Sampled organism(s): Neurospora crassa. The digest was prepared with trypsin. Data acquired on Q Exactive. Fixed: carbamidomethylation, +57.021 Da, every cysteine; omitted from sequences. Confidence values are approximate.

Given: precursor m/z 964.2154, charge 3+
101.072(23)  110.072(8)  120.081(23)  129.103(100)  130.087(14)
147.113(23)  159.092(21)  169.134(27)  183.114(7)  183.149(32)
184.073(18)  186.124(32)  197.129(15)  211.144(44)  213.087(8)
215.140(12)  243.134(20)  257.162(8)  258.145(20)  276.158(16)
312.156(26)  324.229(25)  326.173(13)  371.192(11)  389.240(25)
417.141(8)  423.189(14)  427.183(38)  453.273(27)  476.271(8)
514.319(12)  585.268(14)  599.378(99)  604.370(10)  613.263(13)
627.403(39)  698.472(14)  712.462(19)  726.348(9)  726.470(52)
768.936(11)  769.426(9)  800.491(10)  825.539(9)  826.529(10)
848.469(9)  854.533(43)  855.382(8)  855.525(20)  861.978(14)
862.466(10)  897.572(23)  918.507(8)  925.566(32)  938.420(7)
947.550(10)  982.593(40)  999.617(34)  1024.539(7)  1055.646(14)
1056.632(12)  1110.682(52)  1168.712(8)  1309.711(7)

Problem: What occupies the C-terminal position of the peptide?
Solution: Lysine (K).

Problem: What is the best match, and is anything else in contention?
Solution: RIMLLVQAGKPVDDWIETLLPLLEK (99%)

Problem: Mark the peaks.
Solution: 101.07 is imm(Q) | 129.10 is y1-H2O+ | 130.09 is y1-NH3+ | 147.11 is y1+ | 159.09 is imm(W) | 169.13 is int PV-CO | 183.15 is int LP-CO | 186.12 is int GK | 197.13 is int PV | 211.14 is int LP | 215.14 is int TL | 243.13 is int IE | 257.16 is int AGK | 258.15 is y2-H2O+ | 276.16 is y2+ | 312.16 is int PVD | 324.23 is int LLP | 389.24 is y3+ | 417.14 is int DDW | 427.18 is int PVDD | 453.27 is int PLLE | 514.32 is b4+ | 599.38 is y5+ | 604.37 is b11++ | 613.26 is int PVDDW | 627.40 is b5+ | 698.47 is a6+ | 712.46 is y6+ | 726.35 is int PVDDWI | 726.47 is b6+ | 768.94 is b14++ | 825.54 is y7+ | 854.53 is b7+ | 861.98 is b15++ | 897.57 is a8+ | 918.51 is b16++ | 925.57 is b8+ | 982.59 is b9+ | 1024.54 is b18-H2O++ | 1055.65 is y9+ | 1110.68 is b10+ | 1168.71 is y10+

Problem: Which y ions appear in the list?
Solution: y1, y2, y3, y5, y6, y7, y9 and y10.

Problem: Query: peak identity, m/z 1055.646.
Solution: You are looking at y9+ at m/z 1055.646, which corresponds to the last 9 residues (ETLLPLLEK), charge 1+.